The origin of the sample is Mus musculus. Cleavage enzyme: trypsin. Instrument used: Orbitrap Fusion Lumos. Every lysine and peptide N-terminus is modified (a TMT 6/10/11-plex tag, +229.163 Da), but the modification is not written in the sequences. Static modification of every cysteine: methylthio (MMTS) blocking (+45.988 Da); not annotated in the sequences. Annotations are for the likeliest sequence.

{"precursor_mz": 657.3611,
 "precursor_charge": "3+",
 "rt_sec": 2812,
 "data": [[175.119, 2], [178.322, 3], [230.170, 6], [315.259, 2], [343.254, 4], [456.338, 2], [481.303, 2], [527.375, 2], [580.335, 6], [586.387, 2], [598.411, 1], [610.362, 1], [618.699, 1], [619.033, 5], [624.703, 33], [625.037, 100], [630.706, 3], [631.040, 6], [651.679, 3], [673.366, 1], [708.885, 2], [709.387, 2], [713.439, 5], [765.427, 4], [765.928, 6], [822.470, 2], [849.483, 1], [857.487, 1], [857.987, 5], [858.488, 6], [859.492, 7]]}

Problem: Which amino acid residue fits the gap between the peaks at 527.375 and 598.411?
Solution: Observed difference: 71.036. Matching residue: alanine (A). Residue mass: 71.037.

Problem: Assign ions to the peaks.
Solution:
175.119  y_1
481.303  y_7++
343.254  b_1
456.338  b_2
527.375  b_3
598.411  b_4
713.439  b_5
586.387  y_3-NH3
580.335  y_9-H3PO4++
673.366  y_11-H3PO4++
708.885  y_12-H3PO4++
765.427  y_13-H3PO4++
315.259  a_1
624.703  parent-H3PO4+++
230.170  tag ion
709.387  y_12-H3PO4++ isotope
765.928  y_13-H3PO4++ isotope

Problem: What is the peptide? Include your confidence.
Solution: {"ILAADES(ph)TGSIAKR": "85%", "ILAADESTGS(ph)IAKR": "10%"}